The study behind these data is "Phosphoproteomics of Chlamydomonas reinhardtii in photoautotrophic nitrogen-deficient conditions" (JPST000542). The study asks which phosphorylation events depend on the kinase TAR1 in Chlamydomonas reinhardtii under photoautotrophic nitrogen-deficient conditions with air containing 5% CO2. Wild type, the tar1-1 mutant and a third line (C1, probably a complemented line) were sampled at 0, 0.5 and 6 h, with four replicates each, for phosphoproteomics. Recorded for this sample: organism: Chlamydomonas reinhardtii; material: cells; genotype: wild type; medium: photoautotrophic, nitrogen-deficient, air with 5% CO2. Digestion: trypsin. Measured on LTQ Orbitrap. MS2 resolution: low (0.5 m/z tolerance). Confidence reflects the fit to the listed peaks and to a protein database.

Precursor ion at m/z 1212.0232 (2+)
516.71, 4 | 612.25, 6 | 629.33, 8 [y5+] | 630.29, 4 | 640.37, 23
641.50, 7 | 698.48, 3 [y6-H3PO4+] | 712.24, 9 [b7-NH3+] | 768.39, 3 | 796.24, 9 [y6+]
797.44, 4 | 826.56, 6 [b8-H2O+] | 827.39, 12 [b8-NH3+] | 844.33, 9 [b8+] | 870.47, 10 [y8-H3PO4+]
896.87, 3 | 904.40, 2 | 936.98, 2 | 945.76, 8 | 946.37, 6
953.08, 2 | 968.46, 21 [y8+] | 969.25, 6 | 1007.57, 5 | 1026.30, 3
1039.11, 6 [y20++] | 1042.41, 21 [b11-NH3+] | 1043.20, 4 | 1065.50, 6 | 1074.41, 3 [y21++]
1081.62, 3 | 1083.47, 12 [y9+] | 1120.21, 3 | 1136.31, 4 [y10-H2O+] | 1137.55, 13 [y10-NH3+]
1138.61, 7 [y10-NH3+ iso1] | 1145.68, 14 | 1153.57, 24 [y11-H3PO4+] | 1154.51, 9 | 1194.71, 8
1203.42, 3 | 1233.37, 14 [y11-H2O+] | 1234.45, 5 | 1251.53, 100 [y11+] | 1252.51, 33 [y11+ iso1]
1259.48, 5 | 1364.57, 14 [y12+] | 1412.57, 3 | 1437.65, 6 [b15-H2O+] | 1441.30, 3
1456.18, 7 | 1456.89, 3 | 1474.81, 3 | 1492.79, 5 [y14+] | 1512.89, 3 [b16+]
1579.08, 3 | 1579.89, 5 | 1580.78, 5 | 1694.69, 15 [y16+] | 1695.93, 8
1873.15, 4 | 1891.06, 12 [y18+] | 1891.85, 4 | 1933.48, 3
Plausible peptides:
  QFAGEPVDSGALPADGDS[Phospho]PRLDE (confident, 99%)
Calculated monoisotopic mass: 2422.0326 Da; Mass error: -0.3 ppm; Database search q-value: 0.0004; Stretches of unproven order: Q1-F2, G4-E5, P6-V7, G10-A11, P13-A14, P19-E23